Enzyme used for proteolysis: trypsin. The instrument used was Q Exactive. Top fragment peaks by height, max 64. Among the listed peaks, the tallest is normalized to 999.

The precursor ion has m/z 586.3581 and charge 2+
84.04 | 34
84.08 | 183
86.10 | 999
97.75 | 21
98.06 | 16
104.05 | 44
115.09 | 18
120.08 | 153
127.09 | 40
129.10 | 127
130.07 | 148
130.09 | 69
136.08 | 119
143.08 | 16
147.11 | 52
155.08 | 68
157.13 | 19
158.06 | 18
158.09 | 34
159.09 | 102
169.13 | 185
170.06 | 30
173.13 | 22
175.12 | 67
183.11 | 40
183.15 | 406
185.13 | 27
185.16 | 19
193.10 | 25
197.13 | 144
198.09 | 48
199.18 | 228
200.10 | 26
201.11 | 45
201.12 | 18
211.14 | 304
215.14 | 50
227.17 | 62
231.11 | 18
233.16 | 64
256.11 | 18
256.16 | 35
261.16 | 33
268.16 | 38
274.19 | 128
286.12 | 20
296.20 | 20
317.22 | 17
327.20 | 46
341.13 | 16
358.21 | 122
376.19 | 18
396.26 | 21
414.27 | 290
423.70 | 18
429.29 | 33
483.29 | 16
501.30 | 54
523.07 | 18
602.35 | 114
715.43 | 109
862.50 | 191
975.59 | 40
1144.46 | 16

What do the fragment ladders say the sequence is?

Precursor m/z = 586.3581, charge = 2+, neutral mass = 1170.702 Da.

Reading from the C-terminal end, the y series starts at water plus a proton (19.018):
y1 147.11: +128.09 = K
y3 317.22: +170.11 = a gap that may be A + V, or G + L/I (this step gives no order)
y4 414.27: +97.05 = P
y5 501.30: +87.03 = S
y6 602.35: +101.05 = T
y7 715.43: +113.08 = L/I
y8 862.50: +147.07 = F
y9 975.59: +113.09 = L/I
Between the last y ion and the whole peptide (MH+): 196.12 = a gap that may be P + V (this step gives no order)

Sequence with mass gaps: (196.12 Da)LFLTSP(170.11 Da)K. Any L could be I.

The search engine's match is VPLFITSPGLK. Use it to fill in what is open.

VP weighs 196.121, for the gap of 196.12.
GL weighs 170.106, for the gap of 170.11.
Peptide mass: 1170.701 Da (calculated).

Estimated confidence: 99%
Peak annotations: {"86.10": "L/I immonium", "183.15": "int. PL-CO", "211.14": "int. PL", "414.27": "y4", "862.50": "y8", "169.13": "a2", "84.08": "K-NH3 immonium", "120.08": "F immonium", "197.13": "b2", "129.10": "y1-H2O", "358.21": "int. PLF", "602.35": "y6", "715.43": "y7", "130.09": "y1-NH3", "155.08": "int. PG", "233.16": "int. LF-CO", "501.30": "y5", "147.11": "y1", "215.14": "int. IT", "975.59": "y9", "127.09": "int. PG-CO", "268.16": "int. PGL", "261.16": "int. LF", "396.26": "y4-H2O", "317.22": "y3", "483.29": "y5-H2O"}